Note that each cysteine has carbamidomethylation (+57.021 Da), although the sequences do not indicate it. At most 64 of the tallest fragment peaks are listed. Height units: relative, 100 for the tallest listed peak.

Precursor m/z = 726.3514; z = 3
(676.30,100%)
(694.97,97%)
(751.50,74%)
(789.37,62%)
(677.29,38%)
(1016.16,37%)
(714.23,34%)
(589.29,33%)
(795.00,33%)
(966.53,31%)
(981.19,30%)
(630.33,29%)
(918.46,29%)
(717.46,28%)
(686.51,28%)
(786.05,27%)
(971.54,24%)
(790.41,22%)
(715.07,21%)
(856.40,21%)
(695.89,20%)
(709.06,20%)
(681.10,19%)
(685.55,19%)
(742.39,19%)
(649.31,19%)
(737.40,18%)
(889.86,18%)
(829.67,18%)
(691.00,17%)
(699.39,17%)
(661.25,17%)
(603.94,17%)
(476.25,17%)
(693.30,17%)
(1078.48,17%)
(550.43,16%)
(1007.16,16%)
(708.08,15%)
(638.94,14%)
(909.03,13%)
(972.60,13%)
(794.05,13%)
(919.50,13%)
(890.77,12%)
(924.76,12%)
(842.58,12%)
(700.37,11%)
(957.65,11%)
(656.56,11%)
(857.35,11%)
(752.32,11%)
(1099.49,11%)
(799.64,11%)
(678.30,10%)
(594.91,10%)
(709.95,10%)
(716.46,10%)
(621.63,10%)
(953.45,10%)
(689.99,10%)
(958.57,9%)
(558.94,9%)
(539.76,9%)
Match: TDIIHYLDQCELSLDDVK
Chance of being right: 99%
PTMs: only the fixed ones
Chemical formula: C94H149N23O34S
Mass error: -1.6 ppm
Cleavages seen: 13 of 17
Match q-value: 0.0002
Measured neutral mass: 2176.032 Da
Order not fixed by the main ion series: T1-D2, I3-H5, Y6-L7
Annotated peaks:
476.25,y4
539.76,y9²⁺
550.43,b9²⁺
589.29,y5
603.94,y10²⁺
630.33,b10²⁺
661.25,y11²⁺
676.30,y6
677.29,y6+i
694.97,b11²⁺
751.50,b12²⁺
789.37,y7
790.41,y7+i
795.00,b13²⁺
799.64,y13²⁺
856.40,b7
857.35,b7+i
909.03,b15²⁺
918.46,y8
919.50,y8+i
953.45,b8-H2O
966.53,b16²⁺
971.54,b8
972.60,b8+i
981.19,y16²⁺
1016.16,b17²⁺
1078.48,y9
1099.49,b9

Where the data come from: Proteolysis was carried out with trypsin. Peptides were fragmented with CID. The fragment scans are low resolution (about ±0.5 m/z).